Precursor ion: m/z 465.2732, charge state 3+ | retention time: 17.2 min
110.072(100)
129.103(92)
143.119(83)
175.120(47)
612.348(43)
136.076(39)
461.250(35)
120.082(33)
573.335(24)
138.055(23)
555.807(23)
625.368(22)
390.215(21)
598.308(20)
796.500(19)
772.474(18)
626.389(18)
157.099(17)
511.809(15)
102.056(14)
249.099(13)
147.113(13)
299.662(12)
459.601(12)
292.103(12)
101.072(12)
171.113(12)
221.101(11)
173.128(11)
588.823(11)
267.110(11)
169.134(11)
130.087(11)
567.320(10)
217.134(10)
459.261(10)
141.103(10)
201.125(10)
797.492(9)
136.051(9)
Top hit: GIIAK(me2)AVDHATNR
Chance of being right: 0.85
Precursor mass error: +10.0 ppm | Bond coverage: 6 of 12 | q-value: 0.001 | Protein's organism: Homo sapiens | Stretches of unproven order: G1-I2, A4-D8, T11-N12
Fragment annotation:
110.072 → imm(H)
143.119 → a2
171.113 → b2
175.120 → y1
299.662 → y5^2
390.215 → y3
459.261 → parent-H2O^3
459.601 → parent-NH3^3
461.250 → y4
555.807 → y10^2
598.308 → y5
612.348 → y11^2
796.500 → b8

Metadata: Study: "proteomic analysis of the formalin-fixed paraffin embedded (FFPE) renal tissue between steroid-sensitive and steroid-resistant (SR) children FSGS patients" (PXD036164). The sample under study is from Homo sapiens. Sample conditions: material: kidney biopsy, formalin-fixed paraffin-embedded; clinical group: focal segmental glomerulosclerosis (children). Enzyme: trypsin. Acquisition details: instrument Q Exactive HF, fragmentation HCD.